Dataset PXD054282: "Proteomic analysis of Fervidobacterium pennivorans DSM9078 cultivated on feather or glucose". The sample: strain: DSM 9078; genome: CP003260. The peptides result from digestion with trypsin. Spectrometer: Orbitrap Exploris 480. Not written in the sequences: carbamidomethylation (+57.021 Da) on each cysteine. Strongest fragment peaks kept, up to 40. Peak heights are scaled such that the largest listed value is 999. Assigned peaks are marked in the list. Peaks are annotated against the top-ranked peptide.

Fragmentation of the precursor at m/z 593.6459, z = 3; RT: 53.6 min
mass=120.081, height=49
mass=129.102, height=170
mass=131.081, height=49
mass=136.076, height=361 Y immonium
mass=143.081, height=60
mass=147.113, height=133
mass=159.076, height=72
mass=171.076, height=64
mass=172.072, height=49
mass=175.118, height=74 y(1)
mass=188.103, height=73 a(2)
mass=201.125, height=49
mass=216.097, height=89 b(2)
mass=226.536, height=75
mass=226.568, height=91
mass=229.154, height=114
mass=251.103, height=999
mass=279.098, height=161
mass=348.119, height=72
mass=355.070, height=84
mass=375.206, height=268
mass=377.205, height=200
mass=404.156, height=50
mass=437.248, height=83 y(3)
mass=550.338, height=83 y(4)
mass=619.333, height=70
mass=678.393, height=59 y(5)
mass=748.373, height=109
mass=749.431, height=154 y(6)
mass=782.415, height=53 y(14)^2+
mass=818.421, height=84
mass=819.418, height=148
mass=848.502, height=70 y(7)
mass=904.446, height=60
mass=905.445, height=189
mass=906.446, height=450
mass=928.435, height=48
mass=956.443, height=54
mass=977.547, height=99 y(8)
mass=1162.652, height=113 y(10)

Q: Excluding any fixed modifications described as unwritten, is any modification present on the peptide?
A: No, none to report.

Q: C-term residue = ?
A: Arginine (R)

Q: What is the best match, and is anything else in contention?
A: NTGNMVGKEVAQIYVR (prob. 99%)